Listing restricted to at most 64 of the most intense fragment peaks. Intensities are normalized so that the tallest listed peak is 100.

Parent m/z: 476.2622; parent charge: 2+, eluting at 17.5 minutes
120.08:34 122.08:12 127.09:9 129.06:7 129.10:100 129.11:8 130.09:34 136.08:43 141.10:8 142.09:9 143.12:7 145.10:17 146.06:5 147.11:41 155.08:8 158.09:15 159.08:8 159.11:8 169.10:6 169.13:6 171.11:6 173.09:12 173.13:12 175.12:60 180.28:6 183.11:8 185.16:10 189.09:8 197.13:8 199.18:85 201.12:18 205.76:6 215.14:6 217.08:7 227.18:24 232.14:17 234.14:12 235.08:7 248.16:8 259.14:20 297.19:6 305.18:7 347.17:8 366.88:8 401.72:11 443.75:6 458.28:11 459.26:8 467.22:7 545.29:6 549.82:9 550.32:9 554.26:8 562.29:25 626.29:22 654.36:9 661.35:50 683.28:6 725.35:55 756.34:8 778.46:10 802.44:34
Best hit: LIVSM(ox)SASK
Probability: 99%
Modifications: oxidation on M5; Elemental formula: C40H74N10O14S; Calculated monoisotopic mass: 950.5107 Da; Intensity explained: 40%; Residues whose order the peaks leave open: S4-A7
Annotated peaks: {"147.11": "y(1) +K", "234.14": "y(2) +S", "626.29": "y(6)", "725.35": "y(7) +V", "227.18": "b(2) +LI", "129.10": "y(1)-H2O", "130.09": "y(1)-NH3", "661.35": "y(7)-CH4SO", "199.18": "a(2)"}

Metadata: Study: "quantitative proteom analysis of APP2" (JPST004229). Organism(s): Arabidopsis thaliana. The protease here was trypsin. Setup: Orbitrap Exploris 480, HCD.